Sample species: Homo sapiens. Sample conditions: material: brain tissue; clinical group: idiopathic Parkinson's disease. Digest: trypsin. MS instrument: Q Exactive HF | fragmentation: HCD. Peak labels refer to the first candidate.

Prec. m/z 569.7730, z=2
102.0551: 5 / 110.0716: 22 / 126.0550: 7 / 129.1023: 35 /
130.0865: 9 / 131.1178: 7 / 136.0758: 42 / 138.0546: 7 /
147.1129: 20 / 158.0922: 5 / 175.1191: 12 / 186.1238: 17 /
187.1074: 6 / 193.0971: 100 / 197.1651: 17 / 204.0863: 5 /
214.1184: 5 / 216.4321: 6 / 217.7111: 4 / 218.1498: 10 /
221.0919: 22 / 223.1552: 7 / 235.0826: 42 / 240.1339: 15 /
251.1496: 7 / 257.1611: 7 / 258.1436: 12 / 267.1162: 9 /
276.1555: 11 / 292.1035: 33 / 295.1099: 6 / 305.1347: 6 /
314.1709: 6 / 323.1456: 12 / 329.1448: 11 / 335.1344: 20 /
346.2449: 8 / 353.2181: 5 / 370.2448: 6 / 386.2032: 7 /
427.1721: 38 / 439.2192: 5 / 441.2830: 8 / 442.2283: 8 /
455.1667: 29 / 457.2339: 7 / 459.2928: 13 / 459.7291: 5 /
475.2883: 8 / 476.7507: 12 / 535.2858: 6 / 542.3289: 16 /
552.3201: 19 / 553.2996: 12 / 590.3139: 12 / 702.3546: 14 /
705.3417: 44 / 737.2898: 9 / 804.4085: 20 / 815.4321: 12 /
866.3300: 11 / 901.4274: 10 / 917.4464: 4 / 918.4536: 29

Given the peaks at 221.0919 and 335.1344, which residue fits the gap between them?
Gap: 114.0425 | Match: asparagine (N) | Residue mass: 114.0429

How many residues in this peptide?
A total of 10 residues.

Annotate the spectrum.
102.0551: imm(E), 129.1023: y1-H2O, 130.0865: y1-NH3, 136.0758: imm(Y), 147.1129: y1, 193.0971: a2, 218.1498: y2, 221.0919: b2, 329.1448: internal NVN(deam), 335.1344: b3, 346.2449: y3, 459.7291: y8++, 475.2883: y4, 590.3139: y5, 705.3417: y6, 804.4085: y7, 901.4274: y8-NH3, 918.4536: y8

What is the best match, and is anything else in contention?
GYNVN(deam)DEKAK
Estimated confidence: very strong, 99%

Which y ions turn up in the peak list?
y1, y2, y3, y4, y5, y6, y7 and y8.

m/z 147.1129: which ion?
Assignment for m/z 147.1129: y1, i.e. the last residue (K), charge 1+.

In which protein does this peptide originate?
Brain acid soluble protein 1 (BASP1, P80723), residues 11 to 20.